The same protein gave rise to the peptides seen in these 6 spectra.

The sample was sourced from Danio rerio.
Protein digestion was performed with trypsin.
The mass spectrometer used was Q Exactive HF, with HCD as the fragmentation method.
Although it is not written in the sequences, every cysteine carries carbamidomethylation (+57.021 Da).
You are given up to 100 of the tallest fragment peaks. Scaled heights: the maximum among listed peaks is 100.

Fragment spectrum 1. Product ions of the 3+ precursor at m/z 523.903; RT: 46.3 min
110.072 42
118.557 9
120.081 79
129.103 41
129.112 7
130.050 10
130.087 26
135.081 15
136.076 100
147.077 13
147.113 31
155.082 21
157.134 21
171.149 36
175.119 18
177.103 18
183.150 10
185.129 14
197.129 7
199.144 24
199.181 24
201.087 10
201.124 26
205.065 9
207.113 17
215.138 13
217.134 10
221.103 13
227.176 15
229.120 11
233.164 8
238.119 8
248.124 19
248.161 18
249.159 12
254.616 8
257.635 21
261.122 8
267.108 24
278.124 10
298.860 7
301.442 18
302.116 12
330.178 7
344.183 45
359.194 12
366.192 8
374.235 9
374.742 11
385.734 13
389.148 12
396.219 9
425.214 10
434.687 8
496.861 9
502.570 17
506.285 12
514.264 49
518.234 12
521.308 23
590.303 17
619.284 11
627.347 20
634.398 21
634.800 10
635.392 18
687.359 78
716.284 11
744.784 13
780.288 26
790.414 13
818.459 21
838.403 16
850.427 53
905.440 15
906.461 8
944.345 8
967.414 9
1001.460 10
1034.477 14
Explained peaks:
110.072: H immonium
120.081: F immonium
129.103: y(1)-H2O
130.087: y(1)-NH3
136.076: Y immonium
147.113: y(1)
155.082: b(2)
238.119: b(3)-CH4SO
248.161: y(2)
257.635: y(4)(2+)
302.116: b(3)
359.194: y(3)-H2O
389.148: b(4)
502.570: parent-CH4SO(3+)
514.264: y(4)
627.347: y(5)
634.800: y(10)(2+)
780.288: b(7)
790.414: y(6)
905.440: y(7)
1034.477: y(8)
Peptide: PGM[Oxidation]SFEDYIHETK (95%)

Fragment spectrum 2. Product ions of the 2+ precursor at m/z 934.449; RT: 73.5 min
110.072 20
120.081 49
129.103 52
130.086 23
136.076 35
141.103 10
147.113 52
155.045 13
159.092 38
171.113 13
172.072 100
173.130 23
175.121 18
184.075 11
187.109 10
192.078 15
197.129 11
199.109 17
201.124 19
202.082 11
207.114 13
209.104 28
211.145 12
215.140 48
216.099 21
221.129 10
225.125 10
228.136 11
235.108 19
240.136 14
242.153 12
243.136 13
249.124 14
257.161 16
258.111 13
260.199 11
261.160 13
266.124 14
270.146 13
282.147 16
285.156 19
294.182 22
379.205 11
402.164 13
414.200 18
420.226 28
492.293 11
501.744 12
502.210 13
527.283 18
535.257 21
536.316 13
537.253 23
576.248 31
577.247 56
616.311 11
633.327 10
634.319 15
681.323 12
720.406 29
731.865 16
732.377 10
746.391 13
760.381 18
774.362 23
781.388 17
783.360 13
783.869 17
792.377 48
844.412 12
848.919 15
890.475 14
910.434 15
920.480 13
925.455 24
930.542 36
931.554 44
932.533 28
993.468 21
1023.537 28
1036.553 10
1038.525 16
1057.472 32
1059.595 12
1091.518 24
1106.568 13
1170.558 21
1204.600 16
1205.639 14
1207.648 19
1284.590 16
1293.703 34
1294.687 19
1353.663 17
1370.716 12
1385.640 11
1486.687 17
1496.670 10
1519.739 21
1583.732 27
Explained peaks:
120.081: F immonium
129.103: y(1)-H2O
130.086: y(1)-NH3
147.113: y(1)
155.045: b(2)-NH3
159.092: W immonium
172.072: b(2)
257.161: a(3)
285.156: b(3)
414.200: internal PTTN
420.226: y(3)
527.283: internal PTTNI
535.257: y(4)
616.311: y(5)-H2O
634.319: y(5)
681.323: b(7)-NH3
760.381: y(13)-CH4SO(2+)
781.388: y(6)
783.360: y(13)-H2O(2+)
783.869: y(13)-NH3(2+)
792.377: y(13)(2+)
848.919: y(14)(2+)
910.434: y(7)
925.455: parent-H2O(2+)
993.468: y(8)-CH4SO
1057.472: y(8)
1170.558: y(9)
1284.590: y(10)
1385.640: y(11)
1486.687: y(12)
1519.739: y(13)-CH4SO
1583.732: y(13)
Peptide: GNLPTTNIM[Oxidation]EFVDSWK (99%)

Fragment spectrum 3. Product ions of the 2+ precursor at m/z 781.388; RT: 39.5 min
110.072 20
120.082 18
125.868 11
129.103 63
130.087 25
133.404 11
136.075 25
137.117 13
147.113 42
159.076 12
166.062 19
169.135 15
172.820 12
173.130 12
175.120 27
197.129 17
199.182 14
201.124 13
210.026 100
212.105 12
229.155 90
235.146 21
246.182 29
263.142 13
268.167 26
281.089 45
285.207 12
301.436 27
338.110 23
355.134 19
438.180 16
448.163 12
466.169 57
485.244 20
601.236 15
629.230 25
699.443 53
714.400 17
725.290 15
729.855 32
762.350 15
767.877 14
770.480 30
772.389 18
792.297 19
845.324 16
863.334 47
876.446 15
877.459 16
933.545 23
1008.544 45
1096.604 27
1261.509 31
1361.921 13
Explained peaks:
110.072: H immonium
129.103: y(1)-H2O
130.087: y(1)-NH3
136.075: Y immonium
147.113: y(1)
166.062: b(1)
229.155: y(2)-NH3
246.182: y(2)
281.089: b(2)
338.110: b(3)
448.163: b(4)-H2O
466.169: b(4)
601.236: a(5)
629.230: b(5)
699.443: y(7)
770.480: y(8)
772.389: parent-H2O(2+)
792.297: b(6)
845.324: b(7)-H2O
863.334: b(7)
933.545: y(9)
1096.604: y(10)
Peptide: [Formyl]-HDGQYYAPGSVIVK (90%)

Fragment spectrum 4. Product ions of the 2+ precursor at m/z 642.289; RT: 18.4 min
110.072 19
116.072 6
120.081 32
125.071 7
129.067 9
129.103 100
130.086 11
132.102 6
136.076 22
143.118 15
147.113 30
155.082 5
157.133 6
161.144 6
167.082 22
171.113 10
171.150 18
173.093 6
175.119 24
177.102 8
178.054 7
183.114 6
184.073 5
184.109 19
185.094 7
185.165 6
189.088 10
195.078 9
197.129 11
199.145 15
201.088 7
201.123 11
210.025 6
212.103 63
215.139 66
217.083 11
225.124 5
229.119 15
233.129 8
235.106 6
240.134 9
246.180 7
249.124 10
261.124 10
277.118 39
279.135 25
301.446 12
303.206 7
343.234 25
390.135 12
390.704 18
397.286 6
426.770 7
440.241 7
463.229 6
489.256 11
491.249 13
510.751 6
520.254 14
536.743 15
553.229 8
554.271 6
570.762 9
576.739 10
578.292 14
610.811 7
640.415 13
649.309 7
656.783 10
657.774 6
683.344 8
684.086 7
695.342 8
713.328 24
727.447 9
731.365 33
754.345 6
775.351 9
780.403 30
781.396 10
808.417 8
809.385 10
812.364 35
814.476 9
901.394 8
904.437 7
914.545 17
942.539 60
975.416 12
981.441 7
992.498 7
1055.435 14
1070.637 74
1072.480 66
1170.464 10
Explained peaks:
129.103: y(1)-H2O
130.086: y(1)-NH3
136.076: Y immonium
147.113: y(1)
184.109: a(2)
195.078: b(2)-NH3
212.103: b(2)
246.180: y(2)
520.254: y(4)
536.743: y(8)(2+)
553.229: internal PYYE
812.364: y(6)
975.416: y(7)
1072.480: y(8)
Peptide: PNPYYENCVK (99%)

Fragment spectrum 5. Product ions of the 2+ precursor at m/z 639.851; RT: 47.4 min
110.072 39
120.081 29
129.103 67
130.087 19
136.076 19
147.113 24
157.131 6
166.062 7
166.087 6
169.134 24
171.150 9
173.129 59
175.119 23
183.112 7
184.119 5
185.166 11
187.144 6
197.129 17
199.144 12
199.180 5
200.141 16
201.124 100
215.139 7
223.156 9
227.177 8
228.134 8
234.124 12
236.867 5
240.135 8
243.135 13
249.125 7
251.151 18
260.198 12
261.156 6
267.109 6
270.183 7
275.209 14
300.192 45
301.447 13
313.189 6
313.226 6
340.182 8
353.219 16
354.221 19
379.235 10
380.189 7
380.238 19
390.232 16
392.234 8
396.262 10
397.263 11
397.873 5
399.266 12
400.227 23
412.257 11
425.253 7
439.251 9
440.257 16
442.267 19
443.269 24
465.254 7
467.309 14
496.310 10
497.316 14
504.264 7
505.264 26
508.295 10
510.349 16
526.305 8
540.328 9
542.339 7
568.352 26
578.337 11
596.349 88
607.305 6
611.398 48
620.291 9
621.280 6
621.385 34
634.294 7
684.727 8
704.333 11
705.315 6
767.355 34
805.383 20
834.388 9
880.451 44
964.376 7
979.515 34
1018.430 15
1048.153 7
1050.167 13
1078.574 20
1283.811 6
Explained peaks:
120.081: F immonium
129.103: y(1)-H2O
130.087: y(1)-NH3
147.113: y(1)
173.129: a(2)
183.112: b(2)-H2O
201.124: b(2)
275.209: y(2)
300.192: b(3)
390.232: y(3)
399.266: b(4)
505.264: y(4)
620.291: y(5)
767.355: y(6)
880.451: y(7)
979.515: y(8)
1078.574: y(9)
Peptide: SIVVLFDN[Deamidated]DKK (99%)

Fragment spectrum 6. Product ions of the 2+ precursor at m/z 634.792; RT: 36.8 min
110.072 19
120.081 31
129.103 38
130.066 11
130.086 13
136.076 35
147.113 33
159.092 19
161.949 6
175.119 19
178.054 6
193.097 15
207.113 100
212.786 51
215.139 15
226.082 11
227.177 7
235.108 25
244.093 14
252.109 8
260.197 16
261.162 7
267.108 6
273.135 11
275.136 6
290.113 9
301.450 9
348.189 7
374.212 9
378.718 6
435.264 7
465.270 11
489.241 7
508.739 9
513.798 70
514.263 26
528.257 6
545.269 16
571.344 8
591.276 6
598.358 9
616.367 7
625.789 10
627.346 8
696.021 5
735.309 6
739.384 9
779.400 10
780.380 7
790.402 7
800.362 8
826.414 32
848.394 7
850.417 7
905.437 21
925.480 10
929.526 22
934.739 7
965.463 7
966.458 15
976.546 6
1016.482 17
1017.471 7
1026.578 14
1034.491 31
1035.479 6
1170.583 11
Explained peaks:
110.072: H immonium
120.081: F immonium
129.103: y(1)-H2O
130.086: y(1)-NH3
136.076: Y immonium
147.113: y(1)
207.113: a(2)
235.108: b(2)
508.739: y(8)-H2O(2+)
514.263: y(4)
591.276: y(9)(2+)
625.789: parent-H2O(2+)
627.346: y(5)
790.402: y(6)
905.437: y(7)
1016.482: y(8)-H2O
1034.491: y(8)
Peptide: SFEDYIHETK (99%)

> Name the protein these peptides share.
Mucin-5B (muc2.1, A0AC58IXE6).